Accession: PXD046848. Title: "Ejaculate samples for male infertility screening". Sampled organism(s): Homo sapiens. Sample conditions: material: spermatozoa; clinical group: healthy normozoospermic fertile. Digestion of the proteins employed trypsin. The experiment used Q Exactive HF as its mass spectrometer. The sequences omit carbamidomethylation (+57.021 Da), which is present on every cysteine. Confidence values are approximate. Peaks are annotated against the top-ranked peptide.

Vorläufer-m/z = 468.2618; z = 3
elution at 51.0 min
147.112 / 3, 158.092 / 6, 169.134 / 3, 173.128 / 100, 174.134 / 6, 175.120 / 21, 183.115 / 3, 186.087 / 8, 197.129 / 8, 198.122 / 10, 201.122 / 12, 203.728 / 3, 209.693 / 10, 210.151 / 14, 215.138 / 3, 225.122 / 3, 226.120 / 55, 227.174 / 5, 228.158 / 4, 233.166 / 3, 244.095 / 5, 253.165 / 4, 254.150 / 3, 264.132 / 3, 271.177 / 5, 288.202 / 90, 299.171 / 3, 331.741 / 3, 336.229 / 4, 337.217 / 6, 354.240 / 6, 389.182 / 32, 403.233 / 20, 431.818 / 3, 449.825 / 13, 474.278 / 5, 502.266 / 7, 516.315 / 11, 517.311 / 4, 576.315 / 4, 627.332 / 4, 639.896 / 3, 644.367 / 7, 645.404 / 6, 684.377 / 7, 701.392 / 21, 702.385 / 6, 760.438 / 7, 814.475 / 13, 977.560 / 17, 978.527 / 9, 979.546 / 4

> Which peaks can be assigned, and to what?
y1+ 175.120
y2+ 288.202
y3+ 403.233
y4+ 516.315
y5+ 644.367
y6+ 701.392
y7+ 814.475
y8+ 977.560
b2+ 201.122
b6+ 702.385
y1-NH3+ 158.092
y2-NH3+ 271.177
b2-H2O+ 183.115
b6-H2O+ 684.377
a2+ 173.128
GQ internal 186.087
PQ-CO internal 198.122
PQ internal 226.120
LGQ internal 299.171
PQY internal 389.182
IPQY internal 502.266

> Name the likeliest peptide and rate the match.
SIPQYLGQLDIR
Match confidence: very high

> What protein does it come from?
Armadillo repeat-containing protein 12 (ARMC12, Q5T9G4), residues 4 to 15.

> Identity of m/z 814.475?
Peak m/z 814.475 -> y7+: the last 7 residues (LGQLDIR), charge 1+.